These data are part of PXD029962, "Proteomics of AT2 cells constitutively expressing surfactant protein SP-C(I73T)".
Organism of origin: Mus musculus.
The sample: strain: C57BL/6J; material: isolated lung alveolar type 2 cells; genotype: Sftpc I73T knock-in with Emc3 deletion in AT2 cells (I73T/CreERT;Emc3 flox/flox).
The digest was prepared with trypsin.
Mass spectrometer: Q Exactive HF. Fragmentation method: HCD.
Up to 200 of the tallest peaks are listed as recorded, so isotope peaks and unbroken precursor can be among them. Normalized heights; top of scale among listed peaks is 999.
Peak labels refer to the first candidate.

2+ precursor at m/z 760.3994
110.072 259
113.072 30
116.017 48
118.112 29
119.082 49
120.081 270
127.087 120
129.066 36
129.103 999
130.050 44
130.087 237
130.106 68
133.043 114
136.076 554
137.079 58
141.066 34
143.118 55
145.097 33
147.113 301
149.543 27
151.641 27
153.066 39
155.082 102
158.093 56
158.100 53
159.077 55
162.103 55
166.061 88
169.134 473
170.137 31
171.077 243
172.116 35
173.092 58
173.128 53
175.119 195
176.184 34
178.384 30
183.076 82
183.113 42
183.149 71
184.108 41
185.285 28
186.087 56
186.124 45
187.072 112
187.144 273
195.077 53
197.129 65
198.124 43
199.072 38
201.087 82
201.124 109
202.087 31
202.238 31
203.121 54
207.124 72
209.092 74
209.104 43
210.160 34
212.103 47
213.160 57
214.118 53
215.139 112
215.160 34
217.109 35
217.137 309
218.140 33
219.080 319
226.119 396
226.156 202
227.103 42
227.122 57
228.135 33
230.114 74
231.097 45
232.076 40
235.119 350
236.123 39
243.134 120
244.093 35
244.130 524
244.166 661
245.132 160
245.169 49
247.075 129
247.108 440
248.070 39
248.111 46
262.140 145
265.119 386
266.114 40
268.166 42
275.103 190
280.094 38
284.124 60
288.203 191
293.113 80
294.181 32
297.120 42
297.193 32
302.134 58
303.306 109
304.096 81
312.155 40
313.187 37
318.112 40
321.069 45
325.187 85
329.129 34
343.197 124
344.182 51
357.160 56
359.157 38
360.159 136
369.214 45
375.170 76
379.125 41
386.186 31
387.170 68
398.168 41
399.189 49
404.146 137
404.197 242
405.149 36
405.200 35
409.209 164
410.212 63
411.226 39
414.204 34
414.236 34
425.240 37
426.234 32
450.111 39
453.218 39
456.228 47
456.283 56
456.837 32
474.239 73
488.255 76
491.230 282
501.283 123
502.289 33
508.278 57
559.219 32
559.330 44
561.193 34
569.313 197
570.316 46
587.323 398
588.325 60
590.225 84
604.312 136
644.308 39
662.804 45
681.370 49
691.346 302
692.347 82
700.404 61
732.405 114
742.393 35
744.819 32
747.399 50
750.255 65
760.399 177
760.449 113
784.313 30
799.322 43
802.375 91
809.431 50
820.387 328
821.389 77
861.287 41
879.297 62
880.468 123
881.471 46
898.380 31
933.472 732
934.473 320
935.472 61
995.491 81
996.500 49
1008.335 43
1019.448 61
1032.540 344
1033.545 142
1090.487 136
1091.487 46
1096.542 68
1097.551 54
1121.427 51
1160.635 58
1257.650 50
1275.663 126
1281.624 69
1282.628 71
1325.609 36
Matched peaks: 147.113 y1, 244.166 y2, 404.197 y3, 491.230 y4, 604.312 y5, 691.346 y6, 820.387 y7, 933.472 y8, 1032.540 y9, 1160.635 y10, 1275.663 y11, 360.159 b3, 488.255 b4, 587.323 b5, 700.404 b6, 129.103 y1-H2O, 130.087 y1-NH3, 226.156 y2-H2O, 386.186 y3-H2O, 387.170 y3-NH3, 802.375 y7-H2O, 1257.650 y11-H2O, 569.313 b5-H2O, 217.137 a2, 559.330 a5, 760.399 precursor^2, 343.197 internal DKV, 375.170 internal MDK, 456.283 internal DKVL, 474.239 internal MDKV, 133.043 immonium C(cam), 130.106 y1-H2O iso1, 218.140 a2 iso1, 245.169 y2 iso1, 405.200 y3 iso1, 570.316 b5-H2O iso1, 588.325 b5 iso1, 692.347 y6 iso1, 821.389 y7 iso1, 934.473 y8 iso1, 935.472 y8 iso2, 1033.545 y9 iso1
Proposed peptide: LMDKVLESLSC(+57.02)PK, high, 99%
Modifications: carbamidomethylation on C11
Calculated mass: 1518.7786 Da
Matched intensity: 38%
Organism: Mus musculus